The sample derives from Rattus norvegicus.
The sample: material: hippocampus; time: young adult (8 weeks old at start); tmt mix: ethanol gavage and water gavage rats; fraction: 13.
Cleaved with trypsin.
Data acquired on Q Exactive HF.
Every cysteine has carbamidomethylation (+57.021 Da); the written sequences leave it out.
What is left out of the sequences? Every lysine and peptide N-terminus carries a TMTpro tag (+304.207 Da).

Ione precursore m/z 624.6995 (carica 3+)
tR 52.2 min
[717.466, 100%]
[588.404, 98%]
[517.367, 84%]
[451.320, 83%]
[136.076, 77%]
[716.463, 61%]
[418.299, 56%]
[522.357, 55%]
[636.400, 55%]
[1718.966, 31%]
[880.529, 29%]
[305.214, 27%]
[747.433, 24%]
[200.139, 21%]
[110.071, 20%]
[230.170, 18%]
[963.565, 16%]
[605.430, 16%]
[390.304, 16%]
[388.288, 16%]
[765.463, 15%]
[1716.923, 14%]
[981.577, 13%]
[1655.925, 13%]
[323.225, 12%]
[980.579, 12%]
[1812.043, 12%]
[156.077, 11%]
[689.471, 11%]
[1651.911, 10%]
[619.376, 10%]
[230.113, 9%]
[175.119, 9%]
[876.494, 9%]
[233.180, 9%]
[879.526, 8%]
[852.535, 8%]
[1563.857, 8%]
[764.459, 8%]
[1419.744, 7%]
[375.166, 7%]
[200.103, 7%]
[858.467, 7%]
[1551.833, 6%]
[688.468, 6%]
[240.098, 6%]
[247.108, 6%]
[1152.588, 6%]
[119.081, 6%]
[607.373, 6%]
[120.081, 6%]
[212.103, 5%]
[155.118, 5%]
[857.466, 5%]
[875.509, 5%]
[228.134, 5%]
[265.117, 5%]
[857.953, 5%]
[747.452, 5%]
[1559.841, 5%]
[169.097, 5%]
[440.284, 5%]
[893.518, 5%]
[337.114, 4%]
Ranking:
#1 IVAQYTQQNAK - 99%
Modifications: only the fixed ones | Molecular formula: C71[13C]14H140N18[15N]4O24 | Calculated mass: 1871.0762 Da | Precursor error: +0.3 ppm | Intensity explained: 58% | Cleavages seen: 10 of 10 | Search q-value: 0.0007 | Protein: SKI3 subunit of superkiller complex (Skic3, D3ZL50) | Residues: 1201-1211 | Precursor neutral mass: 1871.077 Da | Residues the ladder does not order: none
Annotation: 136.076 is imm Y; 200.103 is internal-AQ; 212.103 is internal-TQ-H2O; 230.113 is internal-TQ; 247.108 is internal-YT-H2O; 265.117 is internal-YT; 305.214 is tag ion; 390.304 is a1; 418.299 is b1; 451.320 is y1; 517.367 is b2; 522.357 is y2; 588.404 is b3; 619.376 is y3-NH3; 636.400 is y3; 688.468 is a4; 716.463 is b4; 747.433 is y4-NH3; 764.459 is y4; 879.526 is b5; 980.579 is b6; 981.577 is b6 iso1